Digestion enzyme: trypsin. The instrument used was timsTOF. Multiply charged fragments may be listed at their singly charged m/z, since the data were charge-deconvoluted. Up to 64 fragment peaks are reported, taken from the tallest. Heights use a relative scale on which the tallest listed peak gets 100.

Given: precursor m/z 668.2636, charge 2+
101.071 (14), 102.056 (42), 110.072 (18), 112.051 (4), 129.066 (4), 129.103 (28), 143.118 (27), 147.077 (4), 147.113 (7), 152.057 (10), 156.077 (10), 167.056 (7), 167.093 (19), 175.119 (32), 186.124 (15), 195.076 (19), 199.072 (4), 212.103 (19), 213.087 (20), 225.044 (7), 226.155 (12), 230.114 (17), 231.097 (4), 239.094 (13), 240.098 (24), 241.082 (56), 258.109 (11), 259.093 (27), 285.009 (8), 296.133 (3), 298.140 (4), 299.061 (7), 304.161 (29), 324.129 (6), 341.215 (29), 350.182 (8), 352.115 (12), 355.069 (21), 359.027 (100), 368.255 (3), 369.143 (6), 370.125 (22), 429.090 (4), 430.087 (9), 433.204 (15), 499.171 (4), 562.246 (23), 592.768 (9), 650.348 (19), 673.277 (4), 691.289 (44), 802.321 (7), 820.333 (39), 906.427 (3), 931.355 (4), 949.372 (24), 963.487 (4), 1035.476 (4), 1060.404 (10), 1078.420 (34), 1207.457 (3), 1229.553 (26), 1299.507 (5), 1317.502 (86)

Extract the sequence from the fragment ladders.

From precursor m/z 668.2636 and charge 2+, the neutral mass comes to 1334.513 Da.

y series, C-terminal residue first, counted from water plus a proton (19.018):
y1 175.119: +156.101 = R
y2 304.161: +129.042 = E
y3 433.204: +129.043 = E
y4 562.246: +129.042 = E
y5 691.289: +129.043 = E
y6 820.333: +129.044 = E
y7 949.372: +129.039 = E
y8 1078.420: +129.048 = E
y9 1207.457: +129.037 = E
Step from the last y ion to MH+: 128.06 = Q

Sequence matched: QEEEEEEEER (theoretical mass 1334.511 Da).

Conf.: 0.99
Fragment ions: 101.071 is a1, 102.056 is immonium E, 175.119 is y1, 230.114 is a2, 240.098 is b2-18, 241.082 is b2-17, 258.109 is b2, 304.161 is y2, 369.143 is b3-18, 370.125 is b3-17, 433.204 is y3, 499.171 is b4-17, 562.246 is y4, 673.277 is y5-18, 691.289 is y5, 802.321 is y6-18, 820.333 is y6, 931.355 is y7-18, 949.372 is y7, 1060.404 is y8-18, 1078.420 is y8, 1207.457 is y9